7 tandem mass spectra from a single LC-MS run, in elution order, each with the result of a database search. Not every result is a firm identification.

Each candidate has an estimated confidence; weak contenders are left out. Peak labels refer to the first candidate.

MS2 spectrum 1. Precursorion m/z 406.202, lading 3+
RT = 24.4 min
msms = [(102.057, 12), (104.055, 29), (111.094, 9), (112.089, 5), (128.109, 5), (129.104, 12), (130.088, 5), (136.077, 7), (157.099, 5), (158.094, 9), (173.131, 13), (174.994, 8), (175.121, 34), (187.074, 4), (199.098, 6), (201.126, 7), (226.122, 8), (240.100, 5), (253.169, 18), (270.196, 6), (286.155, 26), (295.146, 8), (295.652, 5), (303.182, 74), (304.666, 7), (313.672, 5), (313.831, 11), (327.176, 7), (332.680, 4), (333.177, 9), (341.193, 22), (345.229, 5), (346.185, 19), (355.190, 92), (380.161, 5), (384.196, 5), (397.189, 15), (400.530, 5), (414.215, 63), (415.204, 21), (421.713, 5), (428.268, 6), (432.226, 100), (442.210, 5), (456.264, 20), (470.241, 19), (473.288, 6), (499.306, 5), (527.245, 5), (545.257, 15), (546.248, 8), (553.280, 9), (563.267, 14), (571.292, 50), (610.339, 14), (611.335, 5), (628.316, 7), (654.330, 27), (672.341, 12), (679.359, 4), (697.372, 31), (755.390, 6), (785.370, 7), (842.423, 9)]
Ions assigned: 175.12 [y1], 303.18 [y2], 432.23 [y3], 563.27 [y4], 270.20 [b2], 456.26 [b4], 553.28 [b5], 654.33 [b6], 785.37 [b7], 158.09 [y1-17], 286.16 [y2-17], 414.22 [y3-18], 415.20 [y3-17], 545.26 [y4-18], 253.17 [b2-17], 428.27 [a4], 400.53 [prec-17^3], 187.07 [internal GE], 102.06 [imm E], 104.06 [imm M], 112.09 [imm R-17]
Top hit: LRGED[-18.0106]TMEQR
ID confidence: 55%
Alternatives: LRGEDTME[-18.0106]QR (20%); LRGEDT[-18.0106]MEQR (15%)
Observed mass: 1215.584 Da

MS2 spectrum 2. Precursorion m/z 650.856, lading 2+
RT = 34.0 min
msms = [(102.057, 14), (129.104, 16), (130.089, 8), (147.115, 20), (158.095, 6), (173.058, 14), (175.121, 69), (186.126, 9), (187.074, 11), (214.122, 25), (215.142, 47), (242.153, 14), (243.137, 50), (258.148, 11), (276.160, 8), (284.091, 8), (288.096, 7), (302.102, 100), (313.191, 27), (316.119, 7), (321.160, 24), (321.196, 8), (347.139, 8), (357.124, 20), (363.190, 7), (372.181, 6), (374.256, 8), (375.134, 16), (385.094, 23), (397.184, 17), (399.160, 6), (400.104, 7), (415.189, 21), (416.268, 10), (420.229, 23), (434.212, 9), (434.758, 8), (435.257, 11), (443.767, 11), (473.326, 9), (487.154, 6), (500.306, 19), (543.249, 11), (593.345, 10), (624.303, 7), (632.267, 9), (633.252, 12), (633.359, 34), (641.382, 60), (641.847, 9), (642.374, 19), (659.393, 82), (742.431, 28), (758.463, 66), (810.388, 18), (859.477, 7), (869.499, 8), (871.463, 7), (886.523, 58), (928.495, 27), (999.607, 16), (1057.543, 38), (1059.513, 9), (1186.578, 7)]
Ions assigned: 175.12 [y1], 374.26 [y3], 473.33 [y4], 659.39 [y6], 758.46 [y7], 886.52 [y8], 443.77 [y8^2], 999.61 [y9], 500.31 [y9^2], 593.35 [y11^2], 173.06 [b2], 302.10 [b3], 415.19 [b4], 543.25 [b5], 158.10 [y1-17], 641.38 [y6-18], 321.20 [y6-18^2], 869.50 [y8-17], 434.76 [y8-18^2], 284.09 [b3-18], 624.30 [b6-18], 641.85 [prec-18^2], 187.07 [internal GE], 215.14 [internal EI-28], 242.15 [internal IQ], 243.14 [internal EI], 102.06 [imm E]
Top hit: N[+0.9840]GEIQVGEVAKR
ID confidence: 99%
Alternatives: -
Molecular formula: C54H93N17O20
Observed mass: 1299.697 Da
Residues whose order the peaks leave open: G7-E8, A10-K11

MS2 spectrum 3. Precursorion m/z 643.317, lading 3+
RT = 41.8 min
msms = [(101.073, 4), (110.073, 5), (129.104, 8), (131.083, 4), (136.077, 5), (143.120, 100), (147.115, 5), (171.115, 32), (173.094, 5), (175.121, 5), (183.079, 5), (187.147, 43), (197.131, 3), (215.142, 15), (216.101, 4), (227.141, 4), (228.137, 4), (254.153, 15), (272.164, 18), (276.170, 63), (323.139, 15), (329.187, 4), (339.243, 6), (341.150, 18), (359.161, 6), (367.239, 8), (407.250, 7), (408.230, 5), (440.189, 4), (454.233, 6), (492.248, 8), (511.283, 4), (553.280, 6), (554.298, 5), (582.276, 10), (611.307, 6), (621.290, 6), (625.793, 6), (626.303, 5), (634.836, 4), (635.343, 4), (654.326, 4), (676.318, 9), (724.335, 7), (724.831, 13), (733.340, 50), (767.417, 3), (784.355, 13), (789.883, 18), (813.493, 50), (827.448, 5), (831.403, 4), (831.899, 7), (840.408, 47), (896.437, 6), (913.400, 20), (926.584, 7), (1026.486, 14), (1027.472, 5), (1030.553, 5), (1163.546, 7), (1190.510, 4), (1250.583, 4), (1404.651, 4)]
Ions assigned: -
Top hit: unidentified
Observed mass: 1926.929 Da

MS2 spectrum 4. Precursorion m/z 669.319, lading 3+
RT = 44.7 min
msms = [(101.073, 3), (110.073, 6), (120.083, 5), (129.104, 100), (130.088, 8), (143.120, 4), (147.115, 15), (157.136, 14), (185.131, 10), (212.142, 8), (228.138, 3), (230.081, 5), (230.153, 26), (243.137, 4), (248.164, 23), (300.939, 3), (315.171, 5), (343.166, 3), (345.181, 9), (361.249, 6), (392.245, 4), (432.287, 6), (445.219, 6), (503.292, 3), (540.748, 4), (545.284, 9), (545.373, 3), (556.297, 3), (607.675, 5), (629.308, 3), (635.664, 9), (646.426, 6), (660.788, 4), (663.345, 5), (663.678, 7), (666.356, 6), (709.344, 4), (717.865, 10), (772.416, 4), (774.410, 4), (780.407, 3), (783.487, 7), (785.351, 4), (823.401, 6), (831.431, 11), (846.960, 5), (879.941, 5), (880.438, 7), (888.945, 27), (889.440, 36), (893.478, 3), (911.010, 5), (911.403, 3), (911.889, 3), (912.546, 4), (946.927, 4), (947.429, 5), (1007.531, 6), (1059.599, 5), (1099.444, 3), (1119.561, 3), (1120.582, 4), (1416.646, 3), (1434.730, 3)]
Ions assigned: 147.12 [y1], 503.29 [y5], 666.36 [y6], 911.40 [y15^2], 946.93 [y16^2], 185.13 [b2], 1099.44 [b9], 129.10 [y1-18], 130.09 [y1-17], 157.14 [a2], 101.07 [imm Q], 110.07 [imm H], 947.43 [y16^2 isotope]
Top hit: IASEEHDW[+15.9949]DLQYGDIAK
ID confidence: 40%
Alternatives: -
Observed mass: 2004.935 Da

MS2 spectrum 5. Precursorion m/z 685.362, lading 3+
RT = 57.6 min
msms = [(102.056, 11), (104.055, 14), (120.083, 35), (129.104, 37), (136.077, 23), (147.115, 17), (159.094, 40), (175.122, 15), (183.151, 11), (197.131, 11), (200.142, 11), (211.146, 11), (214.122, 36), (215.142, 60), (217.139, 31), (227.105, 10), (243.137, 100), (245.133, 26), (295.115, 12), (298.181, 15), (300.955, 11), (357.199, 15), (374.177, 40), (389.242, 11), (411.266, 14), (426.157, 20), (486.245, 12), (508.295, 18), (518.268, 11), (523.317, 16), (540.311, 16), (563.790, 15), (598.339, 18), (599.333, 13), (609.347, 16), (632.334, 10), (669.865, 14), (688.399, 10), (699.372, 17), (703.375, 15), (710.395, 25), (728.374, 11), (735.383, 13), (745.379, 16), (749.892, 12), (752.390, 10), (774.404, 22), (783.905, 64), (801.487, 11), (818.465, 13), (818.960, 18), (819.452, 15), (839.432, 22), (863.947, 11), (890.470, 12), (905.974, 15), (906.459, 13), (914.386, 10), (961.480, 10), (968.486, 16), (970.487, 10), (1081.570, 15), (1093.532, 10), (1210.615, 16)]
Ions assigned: 175.12 [y1], 508.30 [y4], 609.35 [y5], 710.40 [y6], 839.43 [y7], 968.49 [y8], 1081.57 [y9], 1210.62 [y10], 669.87 [y11^2], 735.38 [y12^2], 783.91 [y13^2], 905.97 [y15^2], 970.49 [y16^2], 243.14 [b2], 374.18 [b3], 961.48 [y16-18^2], 215.14 [a2], 183.15 [internal LP-28], 211.15 [internal LP], 357.20 [internal PMK], 486.25 [internal PMKE], 599.33 [internal PMKEL], 728.37 [internal PMKELE], 102.06 [imm E], 104.06 [imm M], 136.08 [imm Y]
Top hit: IEMLPMKELEETTGYIR as its M+1 isotope
ID confidence: 99%
Alternatives: -
Molecular formula: C90H149N21O29S2
Protein: Cys-tRNA(Pro)/Cys-tRNA(Cys) deacylase (ybaK, A0AAW9K1J4)
Observed mass: 2053.064 Da (M+1 peak)
Residues whose order the peaks leave open: G14-I16

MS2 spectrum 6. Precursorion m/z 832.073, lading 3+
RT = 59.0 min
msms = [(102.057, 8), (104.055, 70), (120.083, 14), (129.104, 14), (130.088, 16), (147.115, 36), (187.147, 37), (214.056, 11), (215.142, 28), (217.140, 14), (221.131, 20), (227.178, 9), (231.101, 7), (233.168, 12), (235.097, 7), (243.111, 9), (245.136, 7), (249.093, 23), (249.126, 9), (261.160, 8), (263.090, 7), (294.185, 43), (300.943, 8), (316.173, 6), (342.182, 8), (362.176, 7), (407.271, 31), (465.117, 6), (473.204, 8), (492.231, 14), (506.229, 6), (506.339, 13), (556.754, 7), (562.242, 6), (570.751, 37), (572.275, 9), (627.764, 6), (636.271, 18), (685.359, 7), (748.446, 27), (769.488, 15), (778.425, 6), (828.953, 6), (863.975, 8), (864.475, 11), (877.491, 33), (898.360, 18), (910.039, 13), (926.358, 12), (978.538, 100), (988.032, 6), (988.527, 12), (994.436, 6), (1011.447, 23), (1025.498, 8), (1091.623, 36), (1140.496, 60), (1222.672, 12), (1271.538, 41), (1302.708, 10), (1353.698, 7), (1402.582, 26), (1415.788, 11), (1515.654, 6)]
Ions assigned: 147.12 [y1], 294.19 [y2], 407.27 [y3], 506.34 [y4], 748.45 [y6], 877.49 [y7], 978.54 [y8], 1091.62 [y9], 1222.67 [y10], 1353.70 [y11], 215.14 [b2], 898.36 [b8], 1011.45 [b9], 506.23 [b9^2], 1140.50 [b10], 570.75 [b10^2], 1271.54 [b11], 636.27 [b11^2], 1402.58 [b12], 1515.65 [b13], 994.44 [b17^2], 129.10 [y1-18], 130.09 [y1-17], 562.24 [b10-17^2], 627.76 [b11-17^2], 187.15 [a2], 217.14 [internal MI-28], 231.10 [internal TE], 235.10 [internal MM-28], 243.11 [internal NQ], 245.14 [internal MI], 263.09 [internal MM], 342.18 [internal NQV], 473.20 [internal TENQ], 102.06 [imm E], 104.06 [imm M], 120.08 [imm F]
Top hit: TLDDSHDNIEMMITENQVLFK as its M+1 isotope
ID confidence: 99%
Alternatives: -
Molecular formula: C106H169N27O38S2
Protein: Beta sliding clamp (dnaN, A0AAW9JT78)
Observed mass: 2493.197 Da (M+1 peak)
Residues whose order the peaks leave open: T1-L2, D3-N8, N16-Q17

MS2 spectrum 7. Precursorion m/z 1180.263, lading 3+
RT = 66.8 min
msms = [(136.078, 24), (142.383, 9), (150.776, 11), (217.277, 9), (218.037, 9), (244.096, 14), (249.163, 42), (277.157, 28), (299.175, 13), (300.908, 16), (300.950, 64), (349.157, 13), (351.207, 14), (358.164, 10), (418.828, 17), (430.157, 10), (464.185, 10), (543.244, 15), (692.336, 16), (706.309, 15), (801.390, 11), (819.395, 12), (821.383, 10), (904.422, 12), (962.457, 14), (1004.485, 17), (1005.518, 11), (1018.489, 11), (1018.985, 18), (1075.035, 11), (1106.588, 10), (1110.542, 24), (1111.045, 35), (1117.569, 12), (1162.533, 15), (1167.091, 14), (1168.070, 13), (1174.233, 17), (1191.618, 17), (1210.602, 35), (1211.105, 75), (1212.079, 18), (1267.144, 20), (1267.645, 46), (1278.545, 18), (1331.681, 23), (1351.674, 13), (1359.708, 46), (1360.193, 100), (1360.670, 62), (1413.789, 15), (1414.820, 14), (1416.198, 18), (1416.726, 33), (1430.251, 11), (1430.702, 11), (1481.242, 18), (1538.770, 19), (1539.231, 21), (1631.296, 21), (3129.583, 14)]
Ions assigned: 692.34 [y6], 821.38 [y7], 1278.55 [y11], 1018.49 [y18^2], 1075.04 [y19^2], 1110.54 [y20^2], 1167.09 [y21^2], 1210.60 [y22^2], 1267.14 [y23^2], 1331.68 [y24^2], 1360.19 [y25^2], 1416.73 [y26^2], 1481.24 [y27^2], 1538.77 [y28^2], 1631.30 [y30^2], 277.16 [b2], 706.31 [b6], 819.40 [b7], 1351.67 [y25-17^2], 801.39 [b7-18], 249.16 [a2], 1174.23 [prec-17^3], 299.18 [internal AIN], 358.16 [internal DEL], 464.19 [internal YGQD], 136.08 [imm Y], 1018.99 [y18^2 isotope], 1111.05 [y20^2 isotope], 1211.11 [y22^2 isotope], 1267.65 [y23^2 isotope]
Top hit: IYGQDELGQ[+0.9840]LSLAINDLSTKVEEAQESTEAER as its M+1 isotope
ID confidence: 65%
Alternatives: IYGQDELGQLSLAIN[+0.9840]DLSTKVEEAQESTEAER as its M+1 isotope (15%); IYGQDELGQLSLAINDLSTKVEEAQESTEAER as its M+2 isotope (10%)
Protein: histidine kinase (walK, A0AAW9JX07)
Observed mass: 3537.767 Da (M+1 peak)

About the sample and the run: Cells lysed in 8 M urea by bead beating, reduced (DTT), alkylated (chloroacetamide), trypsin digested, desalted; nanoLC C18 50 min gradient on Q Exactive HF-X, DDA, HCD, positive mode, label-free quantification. Recorded for this sample: material: bacterial cells; medium: meat simulation medium; time: exponential growth phase. Digested with trypsin. Acquisition details: instrument Q Exactive HF-X, fragmentation HCD.